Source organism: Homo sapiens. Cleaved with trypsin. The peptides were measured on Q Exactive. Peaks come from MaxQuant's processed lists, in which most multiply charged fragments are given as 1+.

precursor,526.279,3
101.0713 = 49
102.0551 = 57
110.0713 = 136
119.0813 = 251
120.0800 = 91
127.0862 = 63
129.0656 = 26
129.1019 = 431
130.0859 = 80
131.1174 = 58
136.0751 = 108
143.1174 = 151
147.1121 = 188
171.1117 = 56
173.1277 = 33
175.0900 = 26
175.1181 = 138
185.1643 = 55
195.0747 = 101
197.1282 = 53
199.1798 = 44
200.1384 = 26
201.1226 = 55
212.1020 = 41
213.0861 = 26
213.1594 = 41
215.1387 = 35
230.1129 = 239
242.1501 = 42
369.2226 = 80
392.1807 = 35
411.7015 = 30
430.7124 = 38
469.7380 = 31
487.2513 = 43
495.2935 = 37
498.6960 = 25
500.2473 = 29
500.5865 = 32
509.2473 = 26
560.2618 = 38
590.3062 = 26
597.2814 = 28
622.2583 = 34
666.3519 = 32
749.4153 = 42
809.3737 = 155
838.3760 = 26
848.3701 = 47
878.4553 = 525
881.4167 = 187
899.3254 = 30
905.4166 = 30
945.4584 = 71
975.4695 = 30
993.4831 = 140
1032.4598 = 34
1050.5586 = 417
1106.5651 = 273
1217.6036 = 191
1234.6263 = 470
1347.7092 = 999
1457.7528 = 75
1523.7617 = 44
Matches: {"TQLQLDERSHPPR": 0.99}
Modifications: none
Molecular formula: C66H109N23O22
Calculated mass: 1575.8118 Da
Share of listed intensity explained: 50%
Backbone bonds with an ion: 8 of 12
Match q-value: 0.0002
Protein match: Tricarboxylate transport protein, mitochondrial (SLC25A1, P53007)
Observed mass: 1575.815 Da
Residues the ladder does not order: T1-Q2, R8-H10
Annotation:
101.0713 = 49 immonium Q
102.0551 = 57 immonium E
110.0713 = 136 immonium H
119.0813 = 251 ?
120.0800 = 91 ?
127.0862 = 63 ?
129.0656 = 26 ?
129.1019 = 431 ?
130.0859 = 80 ?
131.1174 = 58 ?
136.0751 = 108 ?
143.1174 = 151 ?
147.1121 = 188 ?
171.1117 = 56 ?
173.1277 = 33 ?
175.0900 = 26 ?
175.1181 = 138 y1+
185.1643 = 55 ?
195.0747 = 101 ?
197.1282 = 53 ?
199.1798 = 44 ?
200.1384 = 26 ?
201.1226 = 55 ?
212.1020 = 41 b2-H2O+
213.0861 = 26 b2-NH3+
213.1594 = 41 ?
215.1387 = 35 ?
230.1129 = 239 b2+
242.1501 = 42 internal QL
369.2226 = 80 y3+
392.1807 = 35 ?
411.7015 = 30 ?
430.7124 = 38 ?
469.7380 = 31 ?
487.2513 = 43 ?
495.2935 = 37 ?
498.6960 = 25 ?
500.2473 = 29 ?
500.5865 = 32 ?
509.2473 = 26 ?
560.2618 = 38 ?
590.3062 = 26 ?
597.2814 = 28 ?
622.2583 = 34 ?
666.3519 = 32 ?
749.4153 = 42 y6+
809.3737 = 155 ?
838.3760 = 26 ?
848.3701 = 47 ?
878.4553 = 525 y7+
881.4167 = 187 ?
899.3254 = 30 ?
905.4166 = 30 ?
945.4584 = 71 ?
975.4695 = 30 y8-H2O+
993.4831 = 140 y8+
1032.4598 = 34 ?
1050.5586 = 417 ?
1106.5651 = 273 y9+
1217.6036 = 191 y10-NH3+
1234.6263 = 470 y10+
1347.7092 = 999 y11+
1457.7528 = 75 y12-H2O+
1523.7617 = 44 ?